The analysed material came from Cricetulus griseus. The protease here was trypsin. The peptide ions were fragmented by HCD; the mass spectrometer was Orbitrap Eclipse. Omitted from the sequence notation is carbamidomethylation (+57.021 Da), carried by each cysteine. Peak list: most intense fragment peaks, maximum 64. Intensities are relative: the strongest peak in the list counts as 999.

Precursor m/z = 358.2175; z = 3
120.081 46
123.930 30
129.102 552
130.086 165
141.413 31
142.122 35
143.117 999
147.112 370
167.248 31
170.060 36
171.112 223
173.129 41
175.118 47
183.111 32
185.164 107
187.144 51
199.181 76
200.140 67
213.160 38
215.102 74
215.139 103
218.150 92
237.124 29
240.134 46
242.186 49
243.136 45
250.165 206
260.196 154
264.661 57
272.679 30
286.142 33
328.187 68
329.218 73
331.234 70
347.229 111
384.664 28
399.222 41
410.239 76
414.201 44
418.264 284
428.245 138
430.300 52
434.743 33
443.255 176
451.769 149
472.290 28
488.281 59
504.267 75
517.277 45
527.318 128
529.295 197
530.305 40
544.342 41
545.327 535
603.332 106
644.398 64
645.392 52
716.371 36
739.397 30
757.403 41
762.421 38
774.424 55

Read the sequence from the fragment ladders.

The uncharged mass of the precursor at m/z 358.2175 (3+) is 1071.631 Da.

y ions read from the C-terminal end; the starting point is water plus a proton (19.018):
y1 147.112: +128.094 = K
y2 260.196: +113.084 = L/I
y3 347.229: +87.033 = S
y4 418.264: +71.035 = A
y6 645.392: +227.128 = a gap that fits A + R, or L/I + N, or Q + V (order open)
Difference between MH+ and the last y ion: 427.25 = an unresolved gap

From a start of one proton (1.007), the b ions read from the N-terminal end:
b2 171.112: +170.105 = a gap that fits A + V, or G + L/I (order open)
b4 428.245: +257.133 = a gap that fits A + W, or E + K, or R + T (order open)
b5 527.318: +99.073 = V

b 527.318 plus y 418.264 differs from the neutral mass plus two protons by 128.06 = Q

Combined: <170.105><257.133>VQASLK. These steps give only the mass of each gap. Read L as L or I.

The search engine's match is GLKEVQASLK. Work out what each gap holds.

170.105 = GL (calculated 170.106)
257.133 = KE (calculated 257.138)
The peptide's calculated mass is 1071.629 Da.

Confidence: confident, 99%
Peak labels:
m/z 143.117: a2
m/z 129.102: y1-H2O
m/z 147.112: y1
m/z 418.264: y4
m/z 171.112: b2
m/z 529.295: y5-NH3
m/z 443.255: y8-NH3++
m/z 130.086: y1-NH3
m/z 260.196: y2
m/z 451.769: y8++
m/z 428.245: b4
m/z 527.318: b5
m/z 347.229: y3
m/z 410.239: b4-H2O
m/z 329.218: y3-H2O
m/z 328.187: b6++
m/z 264.661: y5-H2O++
m/z 645.392: y6
m/z 242.186: y2-H2O
m/z 757.403: y7-NH3